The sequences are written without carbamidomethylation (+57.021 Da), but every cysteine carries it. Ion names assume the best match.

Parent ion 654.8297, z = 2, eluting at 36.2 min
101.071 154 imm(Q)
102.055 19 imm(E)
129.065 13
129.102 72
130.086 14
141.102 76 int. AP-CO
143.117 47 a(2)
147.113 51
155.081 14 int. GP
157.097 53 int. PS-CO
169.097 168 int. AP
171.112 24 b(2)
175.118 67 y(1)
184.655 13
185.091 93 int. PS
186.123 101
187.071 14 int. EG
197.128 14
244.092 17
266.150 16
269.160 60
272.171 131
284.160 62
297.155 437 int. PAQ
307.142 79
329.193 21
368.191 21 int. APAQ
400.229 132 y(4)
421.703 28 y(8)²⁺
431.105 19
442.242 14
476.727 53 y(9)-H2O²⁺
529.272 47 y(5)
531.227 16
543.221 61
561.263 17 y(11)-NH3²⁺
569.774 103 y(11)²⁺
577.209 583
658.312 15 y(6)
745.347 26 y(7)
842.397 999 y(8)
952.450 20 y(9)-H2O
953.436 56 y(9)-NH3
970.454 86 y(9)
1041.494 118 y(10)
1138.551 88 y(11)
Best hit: VAPAQPSEEGPAR [0.99]
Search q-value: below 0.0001
Observed mass: 1307.645 Da
Stretches of unproven order: V1-A2, G10-A12

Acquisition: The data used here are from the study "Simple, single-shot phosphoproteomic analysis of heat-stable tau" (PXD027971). Species in the dataset: Macaca mulatta and Rattus norvegicus. Recorded for this sample: material: dorsolateral prefrontal cortex; time: 25.3 years of age; age group: aged; extract: heat-stable fraction, total lysate (unenriched). Protein cleavage by trypsin. The instrument used was Q Exactive.